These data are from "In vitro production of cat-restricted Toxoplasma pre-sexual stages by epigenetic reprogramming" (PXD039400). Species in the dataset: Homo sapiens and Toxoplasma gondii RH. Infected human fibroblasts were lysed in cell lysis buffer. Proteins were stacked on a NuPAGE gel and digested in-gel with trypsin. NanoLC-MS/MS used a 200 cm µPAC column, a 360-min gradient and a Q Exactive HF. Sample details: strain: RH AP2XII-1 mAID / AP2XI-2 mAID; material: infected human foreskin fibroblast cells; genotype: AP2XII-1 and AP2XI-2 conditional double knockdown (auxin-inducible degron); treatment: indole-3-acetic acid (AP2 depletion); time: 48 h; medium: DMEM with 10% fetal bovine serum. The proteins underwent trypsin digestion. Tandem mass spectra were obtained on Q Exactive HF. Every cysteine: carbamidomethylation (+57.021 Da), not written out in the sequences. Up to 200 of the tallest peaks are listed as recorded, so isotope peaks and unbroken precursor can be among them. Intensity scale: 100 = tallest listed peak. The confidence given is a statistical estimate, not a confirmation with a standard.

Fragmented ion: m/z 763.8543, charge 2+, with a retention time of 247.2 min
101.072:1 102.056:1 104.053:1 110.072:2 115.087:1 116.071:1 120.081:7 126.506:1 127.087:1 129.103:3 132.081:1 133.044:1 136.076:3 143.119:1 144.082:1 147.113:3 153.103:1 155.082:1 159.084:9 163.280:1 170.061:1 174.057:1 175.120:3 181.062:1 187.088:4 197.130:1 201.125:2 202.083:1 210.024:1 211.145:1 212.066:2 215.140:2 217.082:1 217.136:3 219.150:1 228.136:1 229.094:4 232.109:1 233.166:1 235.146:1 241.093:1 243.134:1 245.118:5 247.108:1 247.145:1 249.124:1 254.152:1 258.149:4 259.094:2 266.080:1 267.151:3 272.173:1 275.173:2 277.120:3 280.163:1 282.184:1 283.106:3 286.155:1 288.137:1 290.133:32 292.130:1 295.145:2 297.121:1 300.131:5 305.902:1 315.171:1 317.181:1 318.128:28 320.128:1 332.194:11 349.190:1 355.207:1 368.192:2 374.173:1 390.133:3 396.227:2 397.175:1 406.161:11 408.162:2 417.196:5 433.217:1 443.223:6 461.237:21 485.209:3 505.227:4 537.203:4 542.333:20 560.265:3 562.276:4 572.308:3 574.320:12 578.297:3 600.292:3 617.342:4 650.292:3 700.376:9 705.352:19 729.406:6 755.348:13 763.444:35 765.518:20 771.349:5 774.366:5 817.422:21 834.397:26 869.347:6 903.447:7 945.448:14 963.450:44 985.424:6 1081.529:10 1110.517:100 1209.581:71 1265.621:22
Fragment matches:
147.11 y1
275.17 y2
332.19 y3
461.24 y4
574.32 y5
705.35 y6
834.40 y7
963.45 y8
1110.52 y9
1209.58 y10
318.13 b2
417.20 b3
129.10 y1-H2O
258.15 y2-NH3
315.17 y3-NH3
443.22 y4-H2O
945.45 y8-H2O
290.13 a2
755.35 precursor-NH3(2+)
215.14 int IE-CO
219.15 int VF-CO
243.13 int IE
247.15 int VF
249.12 int FE-CO
259.09 int EE
277.12 int FE
286.16 int WV
374.17 int EMI
390.13 int EEM
406.16 int FEE
505.23 int VFEE
537.20 int FEEM
101.07 imm. Q
102.06 imm. E
104.05 imm. M
120.08 imm. F
Call: MWVFEEMIEGQK [almost certain, 99%]
PTMs: none
Elemental formula: C69H103N15O20S2
Intensity explained: 62%
Bond coverage: 10 of 11
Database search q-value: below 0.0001